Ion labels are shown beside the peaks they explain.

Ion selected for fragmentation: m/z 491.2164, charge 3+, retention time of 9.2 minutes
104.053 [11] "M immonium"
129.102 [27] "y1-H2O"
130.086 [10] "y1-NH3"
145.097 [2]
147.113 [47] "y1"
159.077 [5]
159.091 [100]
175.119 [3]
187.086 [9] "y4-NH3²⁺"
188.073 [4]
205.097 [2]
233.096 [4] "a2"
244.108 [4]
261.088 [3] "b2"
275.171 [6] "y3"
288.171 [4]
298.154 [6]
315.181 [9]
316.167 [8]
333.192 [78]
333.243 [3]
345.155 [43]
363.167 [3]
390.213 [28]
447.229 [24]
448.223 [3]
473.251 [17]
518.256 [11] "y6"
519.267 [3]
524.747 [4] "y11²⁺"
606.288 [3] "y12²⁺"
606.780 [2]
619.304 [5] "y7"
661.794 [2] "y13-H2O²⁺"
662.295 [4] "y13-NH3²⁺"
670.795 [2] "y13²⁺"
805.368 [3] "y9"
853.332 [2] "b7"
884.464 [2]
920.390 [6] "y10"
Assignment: MEYKDDATAGN(+0.98)GAK [0.95]
Calculated mass: 1470.6297 Da | Matched intensity: 31% | Cleavages seen: 9 of 13 | Order not fixed by the main ion series: D6-A7, A9-N11, G12-A13

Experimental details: Derived from Akkermansia muciniphila ATCC BAA-835. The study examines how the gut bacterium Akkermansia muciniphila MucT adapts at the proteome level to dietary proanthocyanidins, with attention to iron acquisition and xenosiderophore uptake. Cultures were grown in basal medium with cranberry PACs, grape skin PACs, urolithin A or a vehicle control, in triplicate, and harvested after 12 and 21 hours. Sample conditions: strain: MucT (ATCC BAA-835); material: cells; medium: basal medium; treatment: vehicle control; time: 21 h. Protein digestion was performed with trypsin. Measured on Orbitrap Exploris 480 (HCD).